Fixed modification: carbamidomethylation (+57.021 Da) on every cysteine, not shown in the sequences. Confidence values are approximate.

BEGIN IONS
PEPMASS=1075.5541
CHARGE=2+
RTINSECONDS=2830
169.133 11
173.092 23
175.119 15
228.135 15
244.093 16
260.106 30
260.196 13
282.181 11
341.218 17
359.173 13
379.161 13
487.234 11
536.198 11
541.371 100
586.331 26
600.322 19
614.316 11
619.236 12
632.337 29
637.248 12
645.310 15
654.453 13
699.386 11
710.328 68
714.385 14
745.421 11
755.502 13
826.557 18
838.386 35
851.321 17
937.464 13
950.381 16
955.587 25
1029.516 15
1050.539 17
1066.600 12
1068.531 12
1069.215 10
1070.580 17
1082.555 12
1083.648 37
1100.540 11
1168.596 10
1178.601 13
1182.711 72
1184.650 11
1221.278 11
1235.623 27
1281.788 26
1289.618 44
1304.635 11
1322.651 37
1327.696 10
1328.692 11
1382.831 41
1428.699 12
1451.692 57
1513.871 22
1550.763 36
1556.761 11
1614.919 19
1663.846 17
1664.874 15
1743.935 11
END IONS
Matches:
  DAGYETMTVVQEATLPAILK (very high)
Modifications: none
Elemental formula: C95H156N22O32S
Theoretical neutral mass: 2149.0977 Da
Matched intensity: 37%
Backbone bonds with an ion: 13 of 19
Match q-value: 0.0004
Order not fixed by the main ion series: D1-G3, E12-A13, P16-I18, L19-K20
Fragment ions: {"b3": 244.09, "y2": 260.20, "int(LPA)": 282.18, "b5": 536.20, "y5": 541.37, "b6-18": 619.24, "b6": 637.25, "y6": 654.45, "y7": 755.50, "b8-18": 851.32, "b9-18": 950.38, "y9": 955.59, "y10-17": 1066.60, "y10": 1083.65, "y11": 1182.71, "y12": 1281.79, "y13": 1382.83, "y14": 1513.87, "y15": 1614.92, "y16": 1743.94}

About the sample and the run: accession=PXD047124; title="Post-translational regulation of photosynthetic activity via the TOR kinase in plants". The sample was obtained from Nicotiana benthamiana. Protease used: trypsin. Spectra from Q Exactive, fragmentation method HCD.